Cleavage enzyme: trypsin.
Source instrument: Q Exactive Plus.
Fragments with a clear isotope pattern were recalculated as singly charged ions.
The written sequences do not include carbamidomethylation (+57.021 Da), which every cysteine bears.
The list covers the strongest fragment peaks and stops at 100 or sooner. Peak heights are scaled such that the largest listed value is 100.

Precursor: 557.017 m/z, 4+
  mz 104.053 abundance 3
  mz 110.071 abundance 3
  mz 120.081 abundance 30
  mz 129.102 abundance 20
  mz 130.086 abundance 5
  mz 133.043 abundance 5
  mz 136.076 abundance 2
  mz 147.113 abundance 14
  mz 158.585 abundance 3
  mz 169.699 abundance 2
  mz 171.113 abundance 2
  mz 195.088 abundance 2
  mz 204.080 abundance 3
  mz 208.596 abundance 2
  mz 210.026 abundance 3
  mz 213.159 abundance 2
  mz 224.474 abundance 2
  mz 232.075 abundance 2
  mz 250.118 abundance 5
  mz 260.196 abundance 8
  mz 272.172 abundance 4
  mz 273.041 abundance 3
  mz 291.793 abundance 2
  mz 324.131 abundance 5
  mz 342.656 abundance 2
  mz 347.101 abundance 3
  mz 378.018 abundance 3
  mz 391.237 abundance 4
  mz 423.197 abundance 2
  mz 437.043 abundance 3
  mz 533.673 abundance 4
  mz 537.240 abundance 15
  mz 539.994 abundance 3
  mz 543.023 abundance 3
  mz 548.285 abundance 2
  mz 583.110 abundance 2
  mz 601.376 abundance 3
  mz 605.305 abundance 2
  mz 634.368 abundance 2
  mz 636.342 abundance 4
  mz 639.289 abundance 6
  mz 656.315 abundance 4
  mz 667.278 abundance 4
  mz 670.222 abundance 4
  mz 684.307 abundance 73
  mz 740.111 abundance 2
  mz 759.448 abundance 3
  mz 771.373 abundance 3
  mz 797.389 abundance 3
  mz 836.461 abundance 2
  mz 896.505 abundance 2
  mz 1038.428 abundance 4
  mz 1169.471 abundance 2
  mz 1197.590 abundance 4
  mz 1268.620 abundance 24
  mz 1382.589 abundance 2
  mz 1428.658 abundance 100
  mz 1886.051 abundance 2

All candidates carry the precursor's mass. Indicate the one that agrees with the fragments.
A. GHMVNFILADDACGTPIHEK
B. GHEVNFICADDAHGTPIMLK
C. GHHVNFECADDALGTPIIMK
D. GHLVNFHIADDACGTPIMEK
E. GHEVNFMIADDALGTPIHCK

Answer: B

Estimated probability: 99%
Peak identities: imm(M) at 104.05; imm(H) at 110.07; imm(F) at 120.08; y1-H2O at 129.10; y1-NH3 at 130.09; imm(C(cam)) at 133.04; y1 at 147.11; b2 at 195.09; int. CA-CO at 204.08; int. CA at 232.08; y2 at 260.20; b3 at 324.13; b6 2+ at 342.66; int. CAD at 347.10; y3 at 391.24; b4 at 423.20; b5 at 537.24; y5 at 601.38; a6 at 656.32; b6-NH3 at 667.28; b6 at 684.31; y7 at 759.45; y14 2+ at 771.37; b7 at 797.39; y8 at 896.51; y11 at 1197.59; y12 at 1268.62; y13 at 1428.66